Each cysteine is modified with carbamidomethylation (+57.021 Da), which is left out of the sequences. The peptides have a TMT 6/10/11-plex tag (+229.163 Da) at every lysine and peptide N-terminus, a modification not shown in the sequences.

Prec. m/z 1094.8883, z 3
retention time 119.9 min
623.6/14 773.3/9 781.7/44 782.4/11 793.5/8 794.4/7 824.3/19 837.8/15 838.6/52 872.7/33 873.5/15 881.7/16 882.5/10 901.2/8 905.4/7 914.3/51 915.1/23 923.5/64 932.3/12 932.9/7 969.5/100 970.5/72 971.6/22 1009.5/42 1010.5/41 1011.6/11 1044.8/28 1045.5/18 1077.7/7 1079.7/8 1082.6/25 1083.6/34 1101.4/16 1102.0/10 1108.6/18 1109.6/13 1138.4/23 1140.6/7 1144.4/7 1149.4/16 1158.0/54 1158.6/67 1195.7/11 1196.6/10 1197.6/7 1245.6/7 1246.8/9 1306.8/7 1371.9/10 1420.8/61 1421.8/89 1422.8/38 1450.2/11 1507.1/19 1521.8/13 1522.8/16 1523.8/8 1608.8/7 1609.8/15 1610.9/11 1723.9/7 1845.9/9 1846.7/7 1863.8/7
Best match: ASEYITDVHSNDLSTPQILPSNEGVNPR [fairly confident, 90%]
Theoretical neutral mass: 3281.6367 Da
Precursor error: +1.9 ppm
Intensity explained: 41%
Bonds covered: 11 of 27
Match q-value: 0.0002
Assignments: b(9)++ = 623.6; b(12)++ = 781.7; b(5) = 793.5; b(13)++ = 837.8; b(14)++ = 881.7; b(15)++ = 932.3; y(9) = 969.5; y(9) isotope = 970.5; b(7) = 1009.5; b(17)++ = 1044.8; y(10) = 1082.6; b(18)++ = 1101.4; b(8) = 1108.6; b(8) isotope = 1109.6; b(19)++ = 1158.0; y(11) = 1195.7; y(11) isotope = 1196.6; y(13) = 1420.8; y(14) = 1521.8; y(15) = 1608.8; b(15)-NH3 = 1845.9; b(15)-NH3 isotope = 1846.7

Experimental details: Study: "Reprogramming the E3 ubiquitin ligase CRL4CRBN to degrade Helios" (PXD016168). Sample organism: Homo sapiens. Conditions of this sample: run type: fraction series; strain: Jurkat; material: cells; health: T-cell acute lymphoblastic leukemia cell line; time: 4 hours; tmt channels: vehicle (DMSO) x3, ALV1 1 µM, ALV2 1 µM; fraction: 9. Protein cleavage by trypsin. Instrument: Orbitrap Fusion Lumos; fragmentation: CID. Low-resolution MS/MS; allow 0.5 m/z on fragment masses.